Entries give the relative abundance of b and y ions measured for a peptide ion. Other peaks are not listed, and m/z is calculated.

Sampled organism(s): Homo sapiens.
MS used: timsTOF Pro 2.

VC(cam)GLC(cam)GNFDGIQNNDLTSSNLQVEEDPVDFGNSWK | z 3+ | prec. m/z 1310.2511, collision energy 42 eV
> 317.128 <1594> "b3"
> 333.192 <3332> "y2"
> 420.224 <3623> "y3"
> 534.267 <7099> "y4"
> 590.242 <3188> "b5"
> 591.289 <6957> "y5"
> 738.357 <6230> "y6"
> 825.376 <6376> "y14++"
> 853.384 <3913> "y7"
> 881.918 <4926> "y15++"
> 908.375 <8695> "b8"
> 938.939 <6230> "y16++"
> 952.452 <1883> "y8"
> 982.455 <2029> "y17++"
> 1025.971 <1449> "y18++"
> 1049.505 <3044> "y9"
> 1076.495 <7533> "y19++"
> 1080.424 <3767> "b10"
> 1133.037 <5795> "y20++"
> 1164.532 <5654> "y10"
> 1190.551 <1594> "y21++"
> 1193.508 <2898> "b11"
> 1247.572 <4782> "y22++"
> 1293.575 <6811> "y11"
> 1304.594 <9999> "y23++"
> 1368.623 <5219> "y24++"
> 1422.617 <2174> "y12"
> 1453.676 <1449> "y26++"
> 1521.686 <1449> "y13"
> 1549.652 <1449> "b14"
> 1584.723 <6523> "y28++"
> 1649.744 <1449> "y14"
> 1664.679 <1449> "b15"
> 1670.255 <1739> "y30++"

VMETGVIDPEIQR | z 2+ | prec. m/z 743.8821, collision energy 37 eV
> 231.116 <1704> "b2"
> 303.178 <2370> "y2"
> 360.159 <3481> "b3"
> 416.262 <2593> "y3"
> 461.206 <3481> "b4"
> 518.228 <2888> "b5"
> 617.296 <2888> "b6"
> 642.357 <9408> "y5"
> 757.384 <5405> "y6"
> 870.468 <9999> "y7"
> 969.536 <1482> "y8"
> 1026.558 <3481> "y9"
> 1071.503 <741> "b10"
> 1127.605 <2444> "y10"
> 1184.587 <3259> "b11"
> 1256.648 <3554> "y11"

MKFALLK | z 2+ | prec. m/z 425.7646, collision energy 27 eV
> 260.197 <9882> "y2"
> 373.281 <9999> "y3"
> 444.318 <2824> "y4"
> 591.332 <1294> "b5"
> 591.386 <3764> "y5"
> 719.481 <1412> "y6"

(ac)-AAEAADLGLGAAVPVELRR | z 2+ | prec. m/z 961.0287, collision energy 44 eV
> 314.135 <2307> "b3"
> 385.172 <5190> "b4"
> 444.304 <1922> "y3"
> 456.209 <4807> "b5"
> 571.236 <4231> "b6"
> 684.320 <9999> "b7"
> 741.341 <1922> "b8"
> 769.468 <4423> "y6"
> 939.573 <6347> "y8"
> 1152.589 <7690> "b13"
> 1180.716 <8847> "y11"
> 1237.738 <4614> "y12"
> 1465.849 <2307> "y14"